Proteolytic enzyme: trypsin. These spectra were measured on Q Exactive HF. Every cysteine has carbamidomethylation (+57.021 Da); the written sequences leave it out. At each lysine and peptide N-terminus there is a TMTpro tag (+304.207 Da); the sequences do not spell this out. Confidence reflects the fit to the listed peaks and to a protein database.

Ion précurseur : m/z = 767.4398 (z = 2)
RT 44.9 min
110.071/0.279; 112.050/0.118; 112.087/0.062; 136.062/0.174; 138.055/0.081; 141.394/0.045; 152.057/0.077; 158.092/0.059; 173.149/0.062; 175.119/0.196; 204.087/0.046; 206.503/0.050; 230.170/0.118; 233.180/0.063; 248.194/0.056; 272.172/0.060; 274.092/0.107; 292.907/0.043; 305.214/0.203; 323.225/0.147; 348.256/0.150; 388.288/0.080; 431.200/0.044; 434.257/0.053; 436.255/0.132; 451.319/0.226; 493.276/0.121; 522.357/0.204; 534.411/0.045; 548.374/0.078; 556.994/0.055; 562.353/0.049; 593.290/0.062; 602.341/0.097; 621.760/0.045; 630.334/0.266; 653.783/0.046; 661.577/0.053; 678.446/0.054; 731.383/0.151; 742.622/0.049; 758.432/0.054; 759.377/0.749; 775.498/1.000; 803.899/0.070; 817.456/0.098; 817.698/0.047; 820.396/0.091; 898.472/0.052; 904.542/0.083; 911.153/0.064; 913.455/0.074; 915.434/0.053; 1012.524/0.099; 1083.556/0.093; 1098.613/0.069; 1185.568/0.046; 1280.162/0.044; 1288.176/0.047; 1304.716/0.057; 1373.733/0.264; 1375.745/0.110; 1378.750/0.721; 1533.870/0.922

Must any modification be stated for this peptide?
None to report.

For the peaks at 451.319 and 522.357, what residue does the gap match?
Between the peaks lies a gap of 71.038, matching alanine (A), for which the residue mass is 71.037.

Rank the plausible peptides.
MGHEPGVAK
Probability: 99%
Could also be: none close

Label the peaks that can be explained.
110.071 -> imm. H; 305.214 -> whole tag; 436.255 -> b1+; 451.319 -> y1+; 493.276 -> b2+; 522.357 -> y2+; 602.341 -> a3+; 630.334 -> b3+; 678.446 -> y4+; 731.383 -> a4+; 758.432 -> precursor-H2O++; 759.377 -> b4+; 775.498 -> y5+; 904.542 -> y6+; 913.455 -> b6+; 1012.524 -> b7+; 1083.556 -> b8+; 1098.613 -> y8+; 1533.870 -> precursor+

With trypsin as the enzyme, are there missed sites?
The peptide contains none.

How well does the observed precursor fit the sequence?
A theoretical m/z of 767.4388 puts the error at +1.3 ppm.